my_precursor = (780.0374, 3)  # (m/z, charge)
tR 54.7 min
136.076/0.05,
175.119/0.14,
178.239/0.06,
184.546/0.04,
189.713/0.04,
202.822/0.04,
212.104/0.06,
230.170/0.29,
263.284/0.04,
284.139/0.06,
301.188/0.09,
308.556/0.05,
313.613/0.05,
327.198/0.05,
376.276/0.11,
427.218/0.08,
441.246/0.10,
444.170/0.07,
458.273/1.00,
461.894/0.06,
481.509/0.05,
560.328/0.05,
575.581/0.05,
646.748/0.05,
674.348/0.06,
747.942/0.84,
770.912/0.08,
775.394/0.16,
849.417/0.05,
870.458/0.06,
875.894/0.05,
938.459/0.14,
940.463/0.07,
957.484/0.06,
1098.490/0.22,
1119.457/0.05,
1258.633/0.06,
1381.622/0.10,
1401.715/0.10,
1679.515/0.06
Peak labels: 175.119 [y1 +R], 458.273 [y4 +PSV], 674.348 [y6 +TD], 775.394 [y7 +T], 938.459 [y8 +Y], 1098.490 [y9 +C(+57.02)], 1381.622 [y11 +PW], 212.104 [b2 +NP], 870.458 [b6], 957.484 [b7 +S], 441.246 [y4-NH3], 427.218 [b6-NH3++], 940.463 [b7-NH3], 284.139 [PW internal], 444.170 [PWC(+57.02) internal], 560.328 [DK(+229.16)S internal], 136.076 [imm Y], 230.170 [tag ion]
Top candidate: NPDADK(+229.16)SPWC(+57.02)YTTDPSVR (99%)
Modifications: a TMT 6/10/11-plex tag on K6 and carbamidomethylation on C10 | Elemental formula: C98[13C]4H153N26[15N]O34S | Monoisotopic mass: 2337.0899 Da | Precursor mass error: +0.2 ppm | Backbone bonds with an ion: 9 of 17 | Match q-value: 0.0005

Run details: Material from Felis catus was analysed. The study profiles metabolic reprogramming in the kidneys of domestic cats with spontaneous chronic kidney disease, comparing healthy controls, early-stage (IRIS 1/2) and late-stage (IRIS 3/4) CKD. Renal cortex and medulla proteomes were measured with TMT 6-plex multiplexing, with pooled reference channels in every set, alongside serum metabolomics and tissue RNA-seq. Recorded for this sample: material: kidney medulla. The proteins were cleaved with trypsin. MS instrument: Orbitrap Fusion Lumos.